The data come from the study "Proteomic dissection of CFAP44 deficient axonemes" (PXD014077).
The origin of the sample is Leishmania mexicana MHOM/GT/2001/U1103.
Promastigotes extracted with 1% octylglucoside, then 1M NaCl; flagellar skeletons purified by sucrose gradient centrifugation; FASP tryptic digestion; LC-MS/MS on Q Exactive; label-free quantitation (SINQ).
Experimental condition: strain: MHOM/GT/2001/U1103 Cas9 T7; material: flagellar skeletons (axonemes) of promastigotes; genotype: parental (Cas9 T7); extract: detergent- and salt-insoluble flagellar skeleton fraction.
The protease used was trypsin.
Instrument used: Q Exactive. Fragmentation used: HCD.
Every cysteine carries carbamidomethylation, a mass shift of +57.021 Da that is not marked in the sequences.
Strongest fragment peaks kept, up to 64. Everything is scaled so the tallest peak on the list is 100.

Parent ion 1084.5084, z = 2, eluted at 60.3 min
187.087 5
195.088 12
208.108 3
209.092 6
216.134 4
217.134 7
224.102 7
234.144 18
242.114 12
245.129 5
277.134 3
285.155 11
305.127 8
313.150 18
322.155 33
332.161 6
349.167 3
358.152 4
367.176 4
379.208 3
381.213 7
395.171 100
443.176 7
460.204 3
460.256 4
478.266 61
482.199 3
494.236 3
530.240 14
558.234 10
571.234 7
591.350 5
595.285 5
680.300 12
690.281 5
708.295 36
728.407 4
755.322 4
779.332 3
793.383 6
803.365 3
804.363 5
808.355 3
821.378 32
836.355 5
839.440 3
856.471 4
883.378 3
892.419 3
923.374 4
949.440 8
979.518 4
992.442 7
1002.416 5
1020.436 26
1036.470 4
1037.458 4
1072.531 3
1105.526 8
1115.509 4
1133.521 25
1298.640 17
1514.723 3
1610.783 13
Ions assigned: b2 at 209.092; y2-18 at 216.134; internal PSG-18 at 224.102; y2 at 234.144; internal PSG at 242.114; internal PSGA at 313.150; internal PFS at 332.161; a3 at 367.176; internal QHI at 379.208; y3 at 381.213; b3 at 395.171; internal PETD at 443.176; y4-18 at 460.256; y4 at 478.266; internal TDQH at 482.199; internal DQHI at 494.236; a4 at 530.240; b4 at 558.234; internal PETDQ at 571.234; y5 at 591.350; internal PETDQH at 708.295; y6 at 728.407; y7-17 at 839.440; y7 at 856.471; y11 at 1298.640; y15 at 1610.783
Best hit: (pyro)-QPWYPSGAPETDQHIPFSK, very strong, 99%
Chemical formula: C101H138N24O30 | Theoretical neutral mass: 2167.0011 Da | Error: +0.5 ppm | Matched intensity: 56% | Backbone bonds with an ion: 10 of 18 | Protein's organism: Leishmania mexicana | Order taken from the database: Q1-P2, P5-A8, P9-D12, S18-K19